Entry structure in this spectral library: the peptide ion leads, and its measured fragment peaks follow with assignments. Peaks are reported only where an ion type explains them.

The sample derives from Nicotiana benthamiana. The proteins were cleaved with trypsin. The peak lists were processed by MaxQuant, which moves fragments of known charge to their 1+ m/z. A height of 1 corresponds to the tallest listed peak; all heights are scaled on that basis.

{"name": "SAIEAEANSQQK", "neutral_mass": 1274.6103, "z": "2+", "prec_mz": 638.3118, "m_z": [129.102,131.081,147.113,159.076,185.129,215.139,216.099,243.134,272.161,275.172,314.170,490.260,604.306,658.310,675.341,804.383,875.419,986.454,1004.461,1117.544], "ab": [0.22,0.16,0.20,0.37,0.08,0.16,0.05,0.27,0.38,0.06,0.16,0.11,0.14,0.09,0.52,0.56,1.00,0.17,0.87,0.07], "assignment": ["y1-H2O+","a2+","y1+","b2+","int AI","int IE-CO","int SQ","int IE","b3+","y2+","int AIE","y4+","y5+","y6-NH3+","y6+","y7+","y8+","y9-H2O+","y9+","y10+"]}
Estimated confidence: secure

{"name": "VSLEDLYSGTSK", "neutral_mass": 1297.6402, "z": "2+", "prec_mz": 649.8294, "m_z": [129.102,130.086,136.076,147.113,159.113,169.097,187.108,234.145,282.181,358.161,392.213,479.246,642.306,755.393,870.419,981.450,999.461,1112.545,1181.557,1199.578], "ab": [0.26,0.10,0.21,0.27,0.27,0.07,0.39,0.06,0.29,0.15,0.13,0.38,0.52,0.32,0.97,0.15,1.00,0.56,0.07,0.63], "assignment": ["y1-H2O+","y1-NH3+","Imm-Y","y1+","a2+","b2-H2O+","b2+","y2+","b3-H2O+","int LED","y4+","y5+","y6+","y7+","y8+","y9-H2O+","y9+","y10+","y11-H2O+","y11+"]}
Estimated confidence: secure

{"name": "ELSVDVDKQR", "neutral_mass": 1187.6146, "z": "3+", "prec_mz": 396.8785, "m_z": [102.055,175.119,215.139,225.123,302.134,431.272,645.367,760.394,859.463,946.495], "ab": [0.10,0.16,0.19,0.06,0.08,0.10,0.21,1.00,0.20,0.70], "assignment": ["a1+","y1+","a2+","b2-H2O+","int SVD","y3+","y5+","y6+","y7+","y8+"]}
Estimated confidence: secure

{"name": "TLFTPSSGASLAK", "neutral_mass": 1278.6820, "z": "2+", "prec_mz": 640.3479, "m_z": [120.081,129.102,130.086,147.113,185.092,185.129,187.144,201.123,215.139,218.150,221.128,249.123,362.207,418.266,445.244,463.255,546.324,633.357,720.388,817.441,918.489,1047.548,1065.557], "ab": [0.19,0.11,0.03,0.07,0.02,0.02,0.51,0.04,0.37,0.02,0.08,0.10,0.09,0.02,0.02,0.04,0.02,0.03,0.07,1.00,0.28,0.14,0.34], "assignment": ["Imm-F","y1-H2O+","y1-NH3+","y1+","int PS","int LA","a2+","y2-NH3+","b2+","y2+","int FT-CO","int FT","b3+","y4+","b4-H2O+","b4+","y6+","y7+","y8+","y9+","y10+","y11-H2O+","y11+"]}
Estimated confidence: secure

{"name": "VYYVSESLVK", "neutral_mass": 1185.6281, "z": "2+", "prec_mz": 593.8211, "m_z": [129.102,130.086,136.075,147.113,201.123,235.144,246.181,263.139,299.139,304.113,327.133,359.265,417.198,426.201,446.297,575.337,662.371,761.440,906.494,924.502,1087.565], "ab": [0.12,0.05,0.86,0.10,0.04,0.89,0.05,0.46,0.07,0.02,0.04,0.03,0.03,0.09,0.08,0.06,0.45,0.44,0.02,1.00,0.19], "assignment": ["y1-H2O+","y1-NH3+","Imm-Y","y1+","int SL","a2+","y2+","b2+","int YY-CO","int SES","int YY","y3+","int SESL","b3+","y4+","y5+","y6+","y7+","y8-H2O+","y8+","y9+"]}
Estimated confidence: secure